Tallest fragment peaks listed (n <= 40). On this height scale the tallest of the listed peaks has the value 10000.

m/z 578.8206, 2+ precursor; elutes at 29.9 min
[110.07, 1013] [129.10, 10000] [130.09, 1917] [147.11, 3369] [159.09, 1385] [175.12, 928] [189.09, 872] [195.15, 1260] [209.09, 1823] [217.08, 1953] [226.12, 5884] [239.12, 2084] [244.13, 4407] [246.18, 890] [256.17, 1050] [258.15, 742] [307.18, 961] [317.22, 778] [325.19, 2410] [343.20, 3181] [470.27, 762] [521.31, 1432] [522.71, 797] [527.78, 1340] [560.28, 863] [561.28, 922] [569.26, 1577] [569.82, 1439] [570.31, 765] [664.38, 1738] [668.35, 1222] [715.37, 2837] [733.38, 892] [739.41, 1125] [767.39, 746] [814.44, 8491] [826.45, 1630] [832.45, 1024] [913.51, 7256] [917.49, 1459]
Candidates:
1) DKVVD(-h2o)ATEAVK: less likely
2) DKVVDAT(-h2o)EAVK: less likely
3) DKVVDATE(-h2o)AVK: less likely
The doubt is over which residue is modified.
What each peak is (first sequence):
- y1-H2O, 129.10
- y1-NH3, 130.09
- y1, 147.11
- b2-H2O, 226.12
- b2, 244.13
- y2, 246.18
- y3, 317.22
- b3-H2O, 325.19
- b3, 343.20
- y10²⁺, 521.31
- precursor-H2O²⁺, 569.82
- precursor-NH3²⁺, 570.31
- y7, 715.37
- y8, 814.44
- y9, 913.51

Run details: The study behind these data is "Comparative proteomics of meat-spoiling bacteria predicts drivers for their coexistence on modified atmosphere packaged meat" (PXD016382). The sample: material: bacterial cells; medium: meat simulation medium; time: exponential growth phase. The peptides result from digestion with trypsin. Spectra from Q Exactive HF-X, fragmentation method HCD.